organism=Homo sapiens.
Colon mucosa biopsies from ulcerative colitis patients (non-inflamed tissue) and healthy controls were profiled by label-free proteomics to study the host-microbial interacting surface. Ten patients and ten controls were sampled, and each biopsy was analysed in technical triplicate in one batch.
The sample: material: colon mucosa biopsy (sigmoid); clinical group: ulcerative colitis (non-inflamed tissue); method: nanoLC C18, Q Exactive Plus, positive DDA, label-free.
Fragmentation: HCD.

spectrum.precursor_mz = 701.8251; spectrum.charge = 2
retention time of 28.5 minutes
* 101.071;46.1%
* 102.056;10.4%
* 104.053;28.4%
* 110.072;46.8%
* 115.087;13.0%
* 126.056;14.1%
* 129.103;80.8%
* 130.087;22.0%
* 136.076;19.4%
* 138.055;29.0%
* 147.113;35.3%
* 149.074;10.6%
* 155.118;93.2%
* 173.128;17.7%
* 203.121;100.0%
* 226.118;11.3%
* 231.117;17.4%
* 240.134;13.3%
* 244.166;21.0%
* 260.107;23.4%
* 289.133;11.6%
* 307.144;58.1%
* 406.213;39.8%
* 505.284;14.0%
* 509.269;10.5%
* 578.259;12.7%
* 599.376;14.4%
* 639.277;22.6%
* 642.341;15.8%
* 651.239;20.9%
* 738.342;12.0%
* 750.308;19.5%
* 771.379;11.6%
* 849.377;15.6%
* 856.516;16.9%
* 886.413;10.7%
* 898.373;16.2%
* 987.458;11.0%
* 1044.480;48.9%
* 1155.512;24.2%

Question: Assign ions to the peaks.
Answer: {"imm. Q": 101.071, "imm. E": 102.056, "imm. M": 104.053, "imm. H": 110.072, "y1-H2O": 129.103, "y1-NH3": 130.087, "y1": 147.113, "a2": 203.121, "b2": 231.117, "int. MQ": 260.107, "y2-H2O": 289.133, "y2": 307.144, "y3": 406.213, "y4": 505.284, "y10-NH3^2+": 578.259, "y5": 642.341, "y6": 771.379, "y7": 886.413, "b8": 898.373, "y8": 987.458, "y9": 1044.480, "y10-NH3": 1155.512}

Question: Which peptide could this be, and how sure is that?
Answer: {"VMQGTDEHVVC(+57.02)K": "confident"}

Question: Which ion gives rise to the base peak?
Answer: At m/z 203.121 the ion is a2, which denotes the first 2 residues (VM), charge 1+, minus CO.

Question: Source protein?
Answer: Immunoglobulin heavy constant mu (IGHM, P01871), residues 78 to 89.

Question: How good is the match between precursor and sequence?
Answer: Using the theoretical m/z of 701.8263, one obtains an error of -1.7 ppm.

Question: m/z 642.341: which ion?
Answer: m/z 642.341 is labelled y5, which refers to the last 5 residues (HVVCK), charge 1+.